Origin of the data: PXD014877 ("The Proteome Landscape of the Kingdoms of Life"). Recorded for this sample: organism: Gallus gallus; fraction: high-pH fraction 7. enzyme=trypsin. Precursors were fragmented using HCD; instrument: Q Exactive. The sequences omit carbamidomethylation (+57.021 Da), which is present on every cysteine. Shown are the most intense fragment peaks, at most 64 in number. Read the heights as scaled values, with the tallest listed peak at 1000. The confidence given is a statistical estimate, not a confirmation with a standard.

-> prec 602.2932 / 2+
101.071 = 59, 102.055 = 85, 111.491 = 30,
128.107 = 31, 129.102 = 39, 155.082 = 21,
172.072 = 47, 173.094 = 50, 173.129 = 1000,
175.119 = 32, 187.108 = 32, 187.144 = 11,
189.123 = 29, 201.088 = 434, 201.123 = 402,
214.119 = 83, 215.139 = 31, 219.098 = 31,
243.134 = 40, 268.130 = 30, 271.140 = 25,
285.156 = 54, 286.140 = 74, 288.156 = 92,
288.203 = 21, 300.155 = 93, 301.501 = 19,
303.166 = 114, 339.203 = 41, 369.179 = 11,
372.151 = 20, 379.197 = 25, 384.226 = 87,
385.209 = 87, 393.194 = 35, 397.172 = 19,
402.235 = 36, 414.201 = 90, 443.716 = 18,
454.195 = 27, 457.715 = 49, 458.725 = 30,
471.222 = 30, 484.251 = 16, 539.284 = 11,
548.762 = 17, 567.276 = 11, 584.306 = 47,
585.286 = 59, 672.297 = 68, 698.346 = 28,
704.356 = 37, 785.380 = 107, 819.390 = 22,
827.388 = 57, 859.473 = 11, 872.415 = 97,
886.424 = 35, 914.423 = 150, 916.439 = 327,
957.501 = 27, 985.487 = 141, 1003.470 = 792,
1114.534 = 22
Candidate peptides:
  TVSPDRSELEA (highly likely)
Molecular formula: C49H82N14O21; Theoretical neutral mass: 1202.5779 Da; Share of listed intensity explained: 67%; Backbone bonds with an ion: 7 of 10; Protein match: Karyopherin subunit beta 1 (KPNB1, A0A8V0ZPQ5); Position in protein: 10-20; Species: Gallus gallus; Termini: one end was not made by the enzyme; Order taken from the database: T1-V2, R6-E8
Interpreted peaks:
- immonium E, 102.055
- a2, 173.129
- int VS, 187.108
- y2-H2O, 201.088
- b2, 201.123
- int EL-CO, 215.139
- y2, 219.098
- int EL, 243.134
- b3, 288.156
- b4, 385.209
- y8^2+, 458.725
- b9-H2O^2+, 484.251
- b10-H2O^2+, 548.762
- int PDRSEL, 698.346
- y6, 704.356
- y7, 819.390
- b8, 872.415
- y8, 916.439
- a9, 957.501
- b9, 985.487
- y9, 1003.470
- b10, 1114.534